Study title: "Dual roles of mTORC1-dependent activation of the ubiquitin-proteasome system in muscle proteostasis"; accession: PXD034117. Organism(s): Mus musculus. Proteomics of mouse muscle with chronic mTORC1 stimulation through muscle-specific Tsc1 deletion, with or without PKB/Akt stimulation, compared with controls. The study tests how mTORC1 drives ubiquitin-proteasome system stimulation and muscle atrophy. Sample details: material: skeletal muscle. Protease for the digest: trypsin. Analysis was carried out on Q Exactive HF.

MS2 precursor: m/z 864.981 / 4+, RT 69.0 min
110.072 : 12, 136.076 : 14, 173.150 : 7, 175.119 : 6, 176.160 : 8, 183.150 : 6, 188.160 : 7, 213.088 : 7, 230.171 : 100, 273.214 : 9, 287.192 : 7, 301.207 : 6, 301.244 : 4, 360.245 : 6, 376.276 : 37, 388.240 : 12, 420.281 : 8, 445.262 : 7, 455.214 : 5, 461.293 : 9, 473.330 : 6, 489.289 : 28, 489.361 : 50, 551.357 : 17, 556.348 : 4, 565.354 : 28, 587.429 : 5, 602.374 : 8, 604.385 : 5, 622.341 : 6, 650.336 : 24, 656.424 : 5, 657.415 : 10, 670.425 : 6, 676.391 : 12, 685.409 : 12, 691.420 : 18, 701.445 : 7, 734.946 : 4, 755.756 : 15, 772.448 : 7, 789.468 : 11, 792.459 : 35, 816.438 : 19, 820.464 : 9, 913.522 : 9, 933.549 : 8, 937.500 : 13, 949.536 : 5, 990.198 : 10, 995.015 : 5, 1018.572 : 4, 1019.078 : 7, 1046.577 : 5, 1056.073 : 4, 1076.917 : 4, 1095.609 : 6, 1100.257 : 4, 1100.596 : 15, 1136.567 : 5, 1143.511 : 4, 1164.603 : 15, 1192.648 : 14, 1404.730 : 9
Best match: (tmt)-GTTPVSK(tmt)PLEDIEARPDMQLESDLK(tmt)
Confidence: high, 99%
Close rivals: -
Elemental formula: C142[13C]12H257N34[15N]3O49S; Calculated mass: 3455.8790 Da; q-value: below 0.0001; Protein match: Supervillin (Svil, Q8K4L3); Taxon: Mus musculus; Residues the ladder does not order: P4-V5, P8-L9, I12-E13, A14-R15, P16-D17, M18-Q19
Assignments: 230.17 intact tag | 489.36 y(2)+ | 376.28 y(1)+ | 792.46 b(11)++ | 565.35 b(7)++ | 489.29 b(3)+ | 816.44 y(12)++ | 691.42 y(4)+ | 755.76 b(17)+++ | 1164.60 y(18)++ | 1192.65 y(8)+ | 937.50 y(14)++ | 685.41 b(5)+ | 388.24 b(2)+ | 657.42 a(5)+ | 913.52 b(13)++ | 1404.73 y(10)+ | 820.46 y(5)+ | 461.29 a(3)+ | 933.55 y(6)+ | 213.09 int PD | 287.19 b(1)+ | 1019.08 b(15)-NH3++ isotope | 772.45 b(6)+ | 670.43 b(9)++ | 360.25 a(2)+ | 455.21 int PLED | 604.39 y(3)+ | 995.02 y(15)++ | 734.95 b(10)++ | 556.35 b(7)-H2O++ | 1018.57 b(15)-NH3++